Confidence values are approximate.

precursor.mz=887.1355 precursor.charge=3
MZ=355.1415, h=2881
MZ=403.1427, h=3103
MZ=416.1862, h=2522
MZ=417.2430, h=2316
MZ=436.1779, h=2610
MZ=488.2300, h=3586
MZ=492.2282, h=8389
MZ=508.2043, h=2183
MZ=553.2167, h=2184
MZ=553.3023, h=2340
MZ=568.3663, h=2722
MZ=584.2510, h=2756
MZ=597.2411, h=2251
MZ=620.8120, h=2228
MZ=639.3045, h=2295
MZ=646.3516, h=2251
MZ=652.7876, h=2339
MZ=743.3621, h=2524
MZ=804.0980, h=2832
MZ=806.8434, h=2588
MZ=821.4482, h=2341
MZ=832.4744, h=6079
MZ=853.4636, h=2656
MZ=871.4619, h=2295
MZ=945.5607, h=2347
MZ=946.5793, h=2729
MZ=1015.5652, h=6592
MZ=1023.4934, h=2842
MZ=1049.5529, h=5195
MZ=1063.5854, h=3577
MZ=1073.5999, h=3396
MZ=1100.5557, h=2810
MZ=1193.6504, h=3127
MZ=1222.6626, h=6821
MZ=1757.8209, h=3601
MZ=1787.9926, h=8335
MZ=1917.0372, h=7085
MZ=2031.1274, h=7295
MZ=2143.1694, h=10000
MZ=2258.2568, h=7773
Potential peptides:
* SEGELNLETLEEKEIIVIKDTEK 90%
Modifications: none
Chemical formula: C115H195N27O44
Precursor mass error: -0.2 ppm
Bonds covered: 8 of 22
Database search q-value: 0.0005
Taxon: Mus musculus
Order taken from the database: S1-G3, L5-N6, T9-I15, V17-K19, D20-K23
Peak annotations: 403.14 (b4), 492.23 (y4), 743.36 (b7), 832.47 (y7), 945.56 (y8), 1015.57 (y17++), 1063.59 (y18-H2O++), 1193.65 (y20++), 1787.99 (y15), 1917.04 (y16)

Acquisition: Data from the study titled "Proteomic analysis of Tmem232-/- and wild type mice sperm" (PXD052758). Material from Mus musculus was analysed. Sample conditions: material: sperm from caudal epididymis; time: 8 weeks old; multiplexed genotypes: Tmem232 knockout and wild type. Enzyme used for proteolysis: trypsin. Acquisition instrument: timsTOF Pro. Fragments with a clear isotope pattern were recalculated as singly charged ions.